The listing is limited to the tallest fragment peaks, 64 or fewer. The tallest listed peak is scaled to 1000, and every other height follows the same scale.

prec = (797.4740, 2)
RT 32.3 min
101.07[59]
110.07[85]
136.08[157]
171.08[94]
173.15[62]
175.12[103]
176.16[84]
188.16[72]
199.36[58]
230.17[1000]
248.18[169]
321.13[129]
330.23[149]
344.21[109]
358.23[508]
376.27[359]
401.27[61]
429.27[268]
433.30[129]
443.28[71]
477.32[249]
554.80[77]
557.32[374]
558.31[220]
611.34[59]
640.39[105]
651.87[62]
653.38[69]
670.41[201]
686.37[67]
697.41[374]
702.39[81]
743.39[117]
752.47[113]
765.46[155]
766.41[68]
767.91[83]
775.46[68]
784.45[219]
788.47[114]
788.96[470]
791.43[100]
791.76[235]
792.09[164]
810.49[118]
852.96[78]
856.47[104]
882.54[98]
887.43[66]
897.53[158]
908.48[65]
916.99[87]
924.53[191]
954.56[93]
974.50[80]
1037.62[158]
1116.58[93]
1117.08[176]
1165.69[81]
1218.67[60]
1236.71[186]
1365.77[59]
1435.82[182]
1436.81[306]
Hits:
  (tmt)-QAQLNLGYTK(tmt), probability 99%
Modifications: a TMT 6/10/11-plex tag on the N-terminus and a TMT 6/10/11-plex tag on K10
Elemental formula: C66[13C]8H122N16[15N]2O20
Calculated mass: 1592.9292 Da
Precursor mass error: +2.7 ppm
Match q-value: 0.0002
Protein match: Efflux RND transporter periplasmic adaptor subunit (DQK91_15645, A0A6P1ZHR5)
Species: Oceanidesulfovibrio marinus
Stretches of unproven order: none
Fragment annotation:
- 101.07: Imm-Q
- 136.08: Imm-Y
- 230.17: intact tag
- 330.23: a1
- 358.23: b1
- 376.27: y1
- 401.27: a2
- 429.27: b2
- 477.32: y2
- 557.32: b3
- 640.39: y3
- 653.38: b4-NH3
- 670.41: b4
- 697.41: y4
- 784.45: b5
- 788.47: precursor-H2O^2
- 788.96: precursor-NH3^2
- 810.49: y5
- 897.53: b6
- 924.53: y6
- 954.56: b7
- 1037.62: y7
- 1218.67: b9
- 1236.71: y9

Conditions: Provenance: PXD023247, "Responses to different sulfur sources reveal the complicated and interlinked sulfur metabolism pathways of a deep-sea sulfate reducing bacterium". Organism of origin: Oceanidesulfovibrio marinus. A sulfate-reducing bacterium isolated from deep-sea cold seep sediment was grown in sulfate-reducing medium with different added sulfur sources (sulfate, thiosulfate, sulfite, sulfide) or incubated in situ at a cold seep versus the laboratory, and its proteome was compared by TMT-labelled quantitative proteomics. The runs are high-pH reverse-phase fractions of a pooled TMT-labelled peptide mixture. Protein digestion was performed with trypsin. Fragmentation: HCD; instrument: Q Exactive Plus.